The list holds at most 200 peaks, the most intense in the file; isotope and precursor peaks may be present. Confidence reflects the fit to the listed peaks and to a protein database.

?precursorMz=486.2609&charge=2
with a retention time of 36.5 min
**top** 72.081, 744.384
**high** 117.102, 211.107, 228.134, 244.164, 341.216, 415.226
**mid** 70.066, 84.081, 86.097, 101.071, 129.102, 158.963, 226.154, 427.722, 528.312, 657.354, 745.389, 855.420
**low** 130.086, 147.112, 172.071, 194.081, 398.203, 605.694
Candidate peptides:
1. VQSELGNPK 99%
Molecular formula: C41H70N12O15
Calculated mass: 970.5084 Da
Mass error: -1.1 ppm
Cleavages seen: 6 of 8
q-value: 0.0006
Protein: ATP synthase subunit 4, mitochondrial (ATP4, P05626)
Residues: 215-223
Taxon: Saccharomyces cerevisiae
Neutral mass: 970.507 Da
Annotation: 147.112: y1; 244.164: y2; 415.226: y4; 528.312: y5; 657.354: y6; 744.384: y7; 228.134: b2; 129.102: y1-18; 130.086: y1-17; 226.154: y2-18; 398.203: y4-17; 855.420: y8-17; 427.722: y8-18(2+); 211.107: b2-17; 172.071: internal-GN; 70.066: immonium P; 72.081: immonium V; 84.081: immonium K-17; 86.097: immonium L/I; 101.071: immonium Q; 745.389: y7 isotope

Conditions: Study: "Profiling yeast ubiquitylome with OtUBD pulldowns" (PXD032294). The sample comes from Saccharomyces cerevisiae. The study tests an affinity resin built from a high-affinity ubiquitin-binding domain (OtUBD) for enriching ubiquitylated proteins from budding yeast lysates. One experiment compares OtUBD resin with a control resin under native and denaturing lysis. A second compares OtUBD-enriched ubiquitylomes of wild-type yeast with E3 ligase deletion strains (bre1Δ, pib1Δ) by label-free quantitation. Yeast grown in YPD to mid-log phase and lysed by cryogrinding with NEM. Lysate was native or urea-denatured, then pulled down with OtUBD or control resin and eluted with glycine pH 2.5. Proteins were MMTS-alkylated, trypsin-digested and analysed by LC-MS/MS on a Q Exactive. The sample: material: whole cell lysate, affinity pulldown eluate; medium: YPD; time: mid-exponential phase. Digestion: trypsin. Spectrometer: Q Exactive.